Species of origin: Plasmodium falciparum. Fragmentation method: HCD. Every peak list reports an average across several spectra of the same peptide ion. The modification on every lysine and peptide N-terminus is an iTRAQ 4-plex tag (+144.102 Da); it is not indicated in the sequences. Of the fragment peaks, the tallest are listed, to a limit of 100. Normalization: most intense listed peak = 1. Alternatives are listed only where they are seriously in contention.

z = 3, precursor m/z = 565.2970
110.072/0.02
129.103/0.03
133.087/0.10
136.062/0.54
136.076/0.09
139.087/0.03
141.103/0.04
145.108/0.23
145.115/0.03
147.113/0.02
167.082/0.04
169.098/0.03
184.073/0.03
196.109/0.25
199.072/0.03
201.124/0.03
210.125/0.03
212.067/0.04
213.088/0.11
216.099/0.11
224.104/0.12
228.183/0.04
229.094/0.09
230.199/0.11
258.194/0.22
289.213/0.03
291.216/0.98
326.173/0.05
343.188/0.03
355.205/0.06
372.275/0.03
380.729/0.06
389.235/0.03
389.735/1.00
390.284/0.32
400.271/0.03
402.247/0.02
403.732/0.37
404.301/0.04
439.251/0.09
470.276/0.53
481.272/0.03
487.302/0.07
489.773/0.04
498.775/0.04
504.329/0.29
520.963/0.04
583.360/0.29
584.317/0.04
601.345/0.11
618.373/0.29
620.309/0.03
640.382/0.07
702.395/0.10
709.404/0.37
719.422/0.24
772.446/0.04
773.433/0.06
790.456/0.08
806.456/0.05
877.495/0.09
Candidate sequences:
* LPDIGS(+79.97)PATNNVK	99%
Mods: phosphorylation on S6; Theoretical neutral mass: 1692.8691 Da; Share of listed intensity explained: 59%; Bonds covered: 10 of 12
What each peak is: 141.103 = internal PA-CO; 145.108 = tag ion; 169.098 = internal PA; 213.088 = internal PD; 216.099 = internal TN; 229.094 = internal NN; 230.199 = a1; 258.194 = b1; 291.216 = y1; 326.173 = internal PDI; 372.275 = y2-H2O; 390.284 = y2; 470.276 = b3; 487.302 = y3-NH3; 504.329 = y3; 583.360 = b4; 601.345 = y4-NH3; 618.373 = y4; 640.382 = b5; 702.395 = y5-NH3; 709.404 = b6-H3PO4; 719.422 = y5; 772.446 = y6-H2O; 773.433 = y6-NH3; 790.456 = y6; 806.456 = b7-H3PO4; 877.495 = b8-H3PO4